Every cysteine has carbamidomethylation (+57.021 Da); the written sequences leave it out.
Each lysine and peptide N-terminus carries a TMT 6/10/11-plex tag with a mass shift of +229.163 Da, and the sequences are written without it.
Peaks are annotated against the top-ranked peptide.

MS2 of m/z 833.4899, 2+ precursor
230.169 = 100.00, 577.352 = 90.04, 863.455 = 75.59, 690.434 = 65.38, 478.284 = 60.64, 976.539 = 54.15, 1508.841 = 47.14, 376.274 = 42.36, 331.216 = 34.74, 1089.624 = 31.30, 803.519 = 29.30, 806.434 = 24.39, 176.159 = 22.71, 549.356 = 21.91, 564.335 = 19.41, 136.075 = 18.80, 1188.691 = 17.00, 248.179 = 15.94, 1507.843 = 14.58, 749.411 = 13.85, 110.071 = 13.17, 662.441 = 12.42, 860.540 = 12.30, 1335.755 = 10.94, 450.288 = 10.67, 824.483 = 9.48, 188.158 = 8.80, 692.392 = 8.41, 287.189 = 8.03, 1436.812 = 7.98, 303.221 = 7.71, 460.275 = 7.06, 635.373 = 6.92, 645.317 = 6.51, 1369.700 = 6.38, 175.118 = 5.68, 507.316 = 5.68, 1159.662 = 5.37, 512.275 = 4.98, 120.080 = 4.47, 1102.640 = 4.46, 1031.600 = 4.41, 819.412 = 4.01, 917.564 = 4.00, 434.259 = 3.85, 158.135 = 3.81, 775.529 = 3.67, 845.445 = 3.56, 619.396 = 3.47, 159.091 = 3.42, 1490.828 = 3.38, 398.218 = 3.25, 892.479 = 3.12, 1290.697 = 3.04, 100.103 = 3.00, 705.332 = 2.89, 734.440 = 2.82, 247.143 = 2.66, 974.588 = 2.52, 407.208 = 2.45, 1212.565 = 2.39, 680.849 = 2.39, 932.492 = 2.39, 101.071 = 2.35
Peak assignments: 120.08 -> F immonium | 230.17 -> tag ion | 247.14 -> int FV | 303.22 -> a1 | 331.22 -> b1 | 376.27 -> y1 | 450.29 -> a2 | 460.28 -> b2-H2O | 478.28 -> b2 | 507.32 -> y2 | 549.36 -> a3 | 564.34 -> y3 | 577.35 -> b3 | 635.37 -> y4 | 662.44 -> a4 | 690.43 -> b4 | 692.39 -> y5 | 749.41 -> y6 | 775.53 -> a5 | 803.52 -> b5 | 806.43 -> y7 | 824.48 -> precursor-H2O++ | 860.54 -> b6 | 863.46 -> y8 | 917.56 -> b7 | 974.59 -> b8 | 976.54 -> y9 | 1031.60 -> b9 | 1089.62 -> y10 | 1102.64 -> b10 | 1159.66 -> b11 | 1188.69 -> y11 | 1290.70 -> b12 | 1335.76 -> y12
Call: TFVIIGGGGAGMK
Assignment confidence: very strong, 99%
Modified residues: only the fixed ones; Calculated mass: 1664.9689 Da; Matched intensity: 78%; Bonds covered: 12 of 12; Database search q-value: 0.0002; Precursor neutral mass: 1664.965 Da; Residues the ladder does not order: none

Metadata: Species of origin: Nematostella vectensis. Recorded for this sample: material: decellularized mesoglea (extracellular matrix). The protein sample was treated with trypsin for digestion. Acquisition instrument: Q Exactive.